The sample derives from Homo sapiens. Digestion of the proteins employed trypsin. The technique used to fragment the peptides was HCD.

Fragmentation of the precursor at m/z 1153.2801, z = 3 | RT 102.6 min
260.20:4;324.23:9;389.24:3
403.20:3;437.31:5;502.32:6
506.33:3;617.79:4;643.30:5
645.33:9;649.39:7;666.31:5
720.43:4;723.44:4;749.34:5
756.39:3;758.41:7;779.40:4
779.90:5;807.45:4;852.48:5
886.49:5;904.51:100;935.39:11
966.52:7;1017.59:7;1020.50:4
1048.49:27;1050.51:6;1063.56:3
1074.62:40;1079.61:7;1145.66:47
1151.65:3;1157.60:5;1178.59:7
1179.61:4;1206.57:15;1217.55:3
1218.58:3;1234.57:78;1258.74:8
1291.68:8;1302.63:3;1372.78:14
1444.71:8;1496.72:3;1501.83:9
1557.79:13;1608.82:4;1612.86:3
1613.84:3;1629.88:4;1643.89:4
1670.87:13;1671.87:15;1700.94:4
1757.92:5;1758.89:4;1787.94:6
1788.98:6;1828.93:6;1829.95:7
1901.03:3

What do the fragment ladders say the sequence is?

The neutral mass is 3456.818 Da for the 3+ precursor at m/z 1153.2801.

The y series is read from the C-terminus and starts from water plus a proton (19.018):
y2 260.20: +241.18 = a gap (could be K + L/I, in either order)
y3 389.24: +129.04 = E
y4 502.32: +113.08 = L/I
y5 649.39: +147.07 = F
y6 720.43: +71.04 = A
y7 807.45: +87.02 = S
y8 904.51: +97.06 = P
y9 1017.59: +113.08 = L/I
y10 1074.62: +57.03 = G
y11 1145.66: +71.04 = A
y12 1258.74: +113.08 = L/I
y13 1372.78: +114.04 = N
y14 1501.83: +129.05 = E
y15 1629.88: +128.05 = Q
y17 1787.94: +158.06 = a gap (could be A + S, or G + T, in either order)
y18 1901.03: +113.09 = L/I
The last y ion falls 1556.80 short of MH+, which corresponds to unidentified residues

Take a proton (1.007) as the start and read the b series from the N-terminus:
b(n) 749.34: +748.33 = unidentified residues
b(n) 935.39: +186.05 = a gap (could be A + D, or E + G, in either order)
b(n) 1048.49: +113.10 = L/I
b(n) 1234.57: +186.08 = W
b(n) 1444.71: +210.14 = a gap (could be L/I + P, in either order)
b(n) 1557.79: +113.08 = L/I
b(n) 1670.87: +113.08 = L/I
b(n) 1757.92: +87.05 = S

Joining the ladders at b 1757.92 and y 1629.88: 71.03 = A

Combined: [748.33 Da][186.05 Da]LW[210.14 Da]LLSAQENLAGLPSAFLE[241.18 Da]. These steps give only the mass of each gap. L is written for L/I.

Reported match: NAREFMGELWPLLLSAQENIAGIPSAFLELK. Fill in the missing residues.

The gap of 748.33 is NAREFM, calculated 748.333.
The gap of 186.05 is GE, calculated 186.064.
The gap of 210.14 is PL, calculated 210.137.
The gap of 241.18 is LK, calculated 241.179.
Its calculated mass is 3456.812 Da, and the precursor gives 3456.818.

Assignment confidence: 99%
Peak assignments:
260.20: y2
324.23: int PLL
389.24: y3
403.20: int PSAF
437.31: int PLLL
502.32: y4
617.79: b10²⁺
645.33: int PSAFLE
649.39: y5
666.31: b11²⁺
720.43: y6
749.34: b6
779.40: b13²⁺
779.90: b13²⁺ isotope
807.45: y7
886.49: y8-H2O
904.51: y8
935.39: b8
1017.59: y9
1020.50: a9
1048.49: b9
1074.62: y10
1145.66: y11
1206.57: a10
1217.55: b10-NH3
1234.57: b10
1258.74: y12
1372.78: y13
1444.71: b12
1501.83: y14
1557.79: b13
1612.86: y15-NH3
1629.88: y15
1670.87: b14
1671.87: b14 isotope
1700.94: y16
1757.92: b15
1787.94: y17
1828.93: b16
1901.03: y18